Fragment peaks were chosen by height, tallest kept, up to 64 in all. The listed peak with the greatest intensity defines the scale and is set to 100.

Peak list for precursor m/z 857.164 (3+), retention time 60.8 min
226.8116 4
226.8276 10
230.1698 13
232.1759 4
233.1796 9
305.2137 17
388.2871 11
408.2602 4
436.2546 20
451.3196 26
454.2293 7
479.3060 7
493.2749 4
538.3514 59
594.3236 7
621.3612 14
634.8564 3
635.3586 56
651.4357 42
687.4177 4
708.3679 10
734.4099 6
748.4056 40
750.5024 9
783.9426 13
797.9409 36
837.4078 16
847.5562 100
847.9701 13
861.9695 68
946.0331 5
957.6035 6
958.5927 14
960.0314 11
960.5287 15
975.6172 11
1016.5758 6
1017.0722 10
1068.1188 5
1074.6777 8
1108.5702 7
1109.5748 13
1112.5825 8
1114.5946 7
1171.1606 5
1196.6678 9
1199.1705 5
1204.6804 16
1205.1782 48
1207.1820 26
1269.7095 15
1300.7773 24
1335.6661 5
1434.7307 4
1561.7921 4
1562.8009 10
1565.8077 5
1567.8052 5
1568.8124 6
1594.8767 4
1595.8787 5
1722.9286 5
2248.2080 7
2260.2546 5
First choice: (tmtpro)-MGTNEK(tmtpro)PEVQPVISK(tmtpro)
Estimated confidence: very strong
Modifications: a TMTpro tag on the N-terminus, a TMTpro tag on K6 and a TMTpro tag on K15 | Formula: C95[13C]21H196N22[15N]6O33S | Monoisotopic mass: 2568.4767 Da | Matched intensity: 68% | Cleavages seen: 13 of 14 | Protein match: Putative Mg chelatase (Bd2797, Q6MJI0) | Protein positions: 219-233 | Protein's organism: Bdellovibrio bacteriovorus | Observed mass: 2568.470 Da
Ions assigned:
226.8116 4 none
226.8276 10 none
230.1698 13 none
232.1759 4 none
233.1796 9 none
305.2137 17 intact tag
388.2871 11 none
408.2602 4 a1
436.2546 20 b1
451.3196 26 y1
454.2293 7 internal PEVQ
479.3060 7 y6-H2O(2+)
493.2749 4 b2
538.3514 59 y2
594.3236 7 b3
621.3612 14 none
634.8564 3 none
635.3586 56 b6(2+)
651.4357 42 y3
687.4177 4 none
708.3679 10 b4
734.4099 6 none
748.4056 40 b8(2+)
750.5024 9 y4
783.9426 13 none
797.9409 36 b9(2+)
837.4078 16 b5
847.5562 100 y5
847.9701 13 none
861.9695 68 b10(2+)
946.0331 5 none
957.6035 6 y6-H2O
958.5927 14 y6-NH3
960.0314 11 b12(2+)
960.5287 15 b12(2+) M+1
975.6172 11 y6
1016.5758 6 b13(2+)
1017.0722 10 b13(2+) M+1
1068.1188 5 none
1074.6777 8 y7
1108.5702 7 none
1109.5748 13 none
1112.5825 8 none
1114.5946 7 none
1171.1606 5 none
1196.6678 9 none
1199.1705 5 none
1204.6804 16 none
1205.1782 48 none
1207.1820 26 none
1269.7095 15 b6
1300.7773 24 y9
1335.6661 5 none
1434.7307 4 none
1561.7921 4 none
1562.8009 10 none
1565.8077 5 none
1567.8052 5 none
1568.8124 6 none
1594.8767 4 b9
1595.8787 5 b9 M+1
1722.9286 5 b10
2248.2080 7 none
2260.2546 5 none

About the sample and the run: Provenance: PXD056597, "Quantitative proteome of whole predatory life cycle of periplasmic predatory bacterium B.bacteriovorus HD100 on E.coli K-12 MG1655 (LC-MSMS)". Species: Bdellovibrio bacteriovorus HD100. Recorded for this sample: strain: HD100 and K-12 MG1655; material: cell pellet; genotype: wild type; medium: Ca/HEPES buffer. Peptides were produced with trypsin as the protease. The instrument was Orbitrap Fusion Lumos.